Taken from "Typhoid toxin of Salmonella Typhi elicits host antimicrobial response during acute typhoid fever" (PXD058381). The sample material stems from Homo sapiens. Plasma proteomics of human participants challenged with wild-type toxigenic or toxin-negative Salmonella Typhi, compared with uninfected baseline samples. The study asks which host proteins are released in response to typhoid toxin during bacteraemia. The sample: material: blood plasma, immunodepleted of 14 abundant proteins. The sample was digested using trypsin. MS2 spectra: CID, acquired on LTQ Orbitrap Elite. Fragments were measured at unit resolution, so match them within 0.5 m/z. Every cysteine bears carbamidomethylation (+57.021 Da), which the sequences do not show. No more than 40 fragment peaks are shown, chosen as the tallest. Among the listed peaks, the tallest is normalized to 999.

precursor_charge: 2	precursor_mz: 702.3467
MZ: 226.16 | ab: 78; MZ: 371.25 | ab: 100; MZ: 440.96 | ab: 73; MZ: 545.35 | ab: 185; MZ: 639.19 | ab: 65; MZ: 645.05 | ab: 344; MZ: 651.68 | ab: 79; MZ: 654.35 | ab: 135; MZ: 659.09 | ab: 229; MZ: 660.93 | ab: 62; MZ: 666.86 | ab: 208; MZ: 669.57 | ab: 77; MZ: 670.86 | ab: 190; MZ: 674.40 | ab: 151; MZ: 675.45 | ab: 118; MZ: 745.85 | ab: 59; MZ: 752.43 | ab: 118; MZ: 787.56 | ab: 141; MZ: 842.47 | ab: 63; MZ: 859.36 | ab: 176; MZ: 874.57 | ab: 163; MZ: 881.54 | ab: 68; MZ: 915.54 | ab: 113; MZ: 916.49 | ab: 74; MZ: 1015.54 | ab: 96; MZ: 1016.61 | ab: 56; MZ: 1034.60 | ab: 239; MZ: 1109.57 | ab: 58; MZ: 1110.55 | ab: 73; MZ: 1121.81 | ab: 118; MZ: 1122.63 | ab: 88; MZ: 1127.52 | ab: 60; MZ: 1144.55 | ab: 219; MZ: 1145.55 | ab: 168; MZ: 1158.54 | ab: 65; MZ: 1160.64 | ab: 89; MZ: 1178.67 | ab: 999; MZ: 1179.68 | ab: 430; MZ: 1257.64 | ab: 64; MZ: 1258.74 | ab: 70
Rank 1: PQGSCSLEGVEIK
Certainty: 0.90
Modified residues: only the fixed ones
Intensity explained: 68%
Cleavages seen: 11 of 12
Precursor neutral mass: 1402.679 Da
Residues whose order the peaks leave open: P1-Q2
Peak identities: 545.35 = y5, 674.40 = y6 +E, 787.56 = y7 +L, 874.57 = y8 +S, 1034.60 = y9 +C, 1121.81 = y10 +S, 1178.67 = y11 +G, 226.16 = b2 +PQ, 859.36 = b8, 916.49 = b9 +G, 1015.54 = b10 +V, 1144.55 = b11 +E, 1257.64 = b12 +I, 371.25 = y3-18, 1160.64 = y11-18, 645.05 = y12-18^2+, 842.47 = b8-17, 1127.52 = b11-17, 1122.63 = y10 13C, 1145.55 = b11 13C, 1179.68 = y11 13C